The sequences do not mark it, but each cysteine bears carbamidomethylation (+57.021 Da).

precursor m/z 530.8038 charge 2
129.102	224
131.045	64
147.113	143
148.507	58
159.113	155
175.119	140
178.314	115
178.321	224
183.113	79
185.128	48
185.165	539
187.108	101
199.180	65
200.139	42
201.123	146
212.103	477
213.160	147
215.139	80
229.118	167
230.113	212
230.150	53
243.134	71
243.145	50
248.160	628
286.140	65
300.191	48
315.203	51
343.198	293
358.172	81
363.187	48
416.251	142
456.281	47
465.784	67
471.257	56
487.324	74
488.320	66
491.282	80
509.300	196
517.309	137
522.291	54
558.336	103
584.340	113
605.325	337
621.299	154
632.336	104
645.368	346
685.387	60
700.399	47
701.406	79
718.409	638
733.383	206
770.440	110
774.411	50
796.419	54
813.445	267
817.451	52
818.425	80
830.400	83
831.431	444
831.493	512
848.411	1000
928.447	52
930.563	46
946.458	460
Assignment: [Carbamyl]-SVLINKDTK - strong
Elemental formula: C45H81N13O16
Error: +0.6 ppm
Intensity explained: 42%
Backbone bonds with an ion: 8 of 8
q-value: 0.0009
Order not shown by the fragments: none
Assigned peaks:
718.41 y6+
248.16 y2+
831.49 y7+
212.10 b2-H2O+
605.33 y5+
343.20 b3+
813.45 b7+
129.10 y1-H2O+
230.11 b2+
147.11 y1+
416.25 y7++
358.17 internal NKD
491.28 y4+
465.78 y8++
131.05 b1+
471.26 internal INKD
796.42 b7-NH3+
522.29 prec-NH3++
230.15 y2-H2O+
315.20 a3+
363.19 y3+
700.40 y6-H2O+
456.28 b4+
930.56 y8+

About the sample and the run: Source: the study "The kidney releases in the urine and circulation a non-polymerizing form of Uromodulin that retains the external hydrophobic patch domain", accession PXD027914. Sample details: organism: Homo sapiens; method: Orbitrap Fusion Lumos, trypsin digest, EThcD. The proteins underwent trypsin digestion. The method of fragmentation was HCD.